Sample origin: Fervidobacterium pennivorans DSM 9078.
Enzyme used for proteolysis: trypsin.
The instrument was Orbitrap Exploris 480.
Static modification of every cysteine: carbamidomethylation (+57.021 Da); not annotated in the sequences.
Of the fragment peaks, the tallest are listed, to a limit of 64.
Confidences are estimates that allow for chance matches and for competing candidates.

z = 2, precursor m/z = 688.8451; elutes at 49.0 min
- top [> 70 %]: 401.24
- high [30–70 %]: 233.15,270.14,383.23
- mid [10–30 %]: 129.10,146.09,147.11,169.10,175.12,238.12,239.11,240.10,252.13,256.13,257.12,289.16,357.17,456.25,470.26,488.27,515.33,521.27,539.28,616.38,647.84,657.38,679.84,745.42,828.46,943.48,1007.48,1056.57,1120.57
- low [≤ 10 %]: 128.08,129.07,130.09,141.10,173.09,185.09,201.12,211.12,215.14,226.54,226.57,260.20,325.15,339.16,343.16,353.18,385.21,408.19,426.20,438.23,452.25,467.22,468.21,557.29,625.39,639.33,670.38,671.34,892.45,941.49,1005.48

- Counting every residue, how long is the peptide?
  Residue count: 11.

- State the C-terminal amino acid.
  R = arginine.

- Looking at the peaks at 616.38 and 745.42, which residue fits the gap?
  The distance between the peaks is 129.04, which fits the residue mass of glutamate (E), 129.04.

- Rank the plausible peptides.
  * QQLDM[+15.9949]ETLLNR: 0.99

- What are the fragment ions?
  y_1 at 175.12 | b_2-H2O at 239.11 | b_2-NH3 at 240.10 | b_2 at 257.12 | y_2 at 289.16 | b_3-NH3 at 353.18 | int QLD at 357.17 | y_3-NH3 at 385.21 | b_4-H2O at 467.22 | b_4-NH3 at 468.21 | y_4 at 515.33 | y_5 at 616.38 | prec-H2O^2 at 679.84 | y_6 at 745.42 | y_7-CH4SO at 828.46 | y_7 at 892.45 | y_8-CH4SO at 943.48 | y_8 at 1007.48 | y_9-CH4SO at 1056.57 | y_9 at 1120.57

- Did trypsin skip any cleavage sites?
  No missed cleavages.

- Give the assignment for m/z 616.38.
  mz=616.38; ion=y_5; description=the last 5 residues (TLLNR), charge 1+